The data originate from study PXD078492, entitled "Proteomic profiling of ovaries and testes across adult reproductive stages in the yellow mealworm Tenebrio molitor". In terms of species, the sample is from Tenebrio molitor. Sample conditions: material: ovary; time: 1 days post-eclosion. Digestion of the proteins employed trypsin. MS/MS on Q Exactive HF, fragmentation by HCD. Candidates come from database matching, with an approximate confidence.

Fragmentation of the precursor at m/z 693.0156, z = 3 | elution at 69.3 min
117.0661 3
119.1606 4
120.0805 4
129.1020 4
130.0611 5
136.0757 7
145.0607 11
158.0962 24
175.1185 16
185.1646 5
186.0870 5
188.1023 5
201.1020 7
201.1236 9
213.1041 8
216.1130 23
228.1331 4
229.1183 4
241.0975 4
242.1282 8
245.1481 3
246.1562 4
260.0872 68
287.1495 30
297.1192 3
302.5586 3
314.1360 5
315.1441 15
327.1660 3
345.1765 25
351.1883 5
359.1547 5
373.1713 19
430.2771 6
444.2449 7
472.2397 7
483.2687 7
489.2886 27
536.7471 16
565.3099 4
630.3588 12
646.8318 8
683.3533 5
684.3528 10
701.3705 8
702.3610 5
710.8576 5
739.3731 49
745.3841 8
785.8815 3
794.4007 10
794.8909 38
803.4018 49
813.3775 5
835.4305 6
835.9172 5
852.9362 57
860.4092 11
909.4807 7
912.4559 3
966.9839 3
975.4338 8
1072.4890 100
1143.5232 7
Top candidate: SGDIVQGQYSLVEPDGTRR (99%)
Formula: C87H141N27O32 | Monoisotopic mass: 2076.0236 Da | Precursor mass error: +0.7 ppm | Matched intensity: 55% | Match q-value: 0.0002 | Source protein: Uncharacterized protein (GEV33_006682, A0A8J6HK45) | Residues: 72-90 | Precursor neutral mass: 2076.025 Da | Order taken from the database: S1-G2, Y9-E13, P14-D15, G16-R18
Identified fragments:
a2	117.0661
Y immonium	136.0757
b2	145.0607
y1	175.1185
internal QG	186.0870
internal SL	201.1236
internal VQ	228.1331
internal DI	229.1183
y4++	245.1481
b3	260.0872
a4	345.1765
y6++	351.1883
b4	373.1713
a5	444.2449
b5	472.2397
y4	489.2886
y11++	646.8318
y6-H2O	683.3533
y6	701.3705
y12++	710.8576
y13++	739.3731
y14-H2O++	794.4007
y14-NH3++	794.8909
y14++	803.4018
y7-NH3	813.3775
y15++	852.9362
y16++	909.4807
y8-NH3	912.4559
y17++	966.9839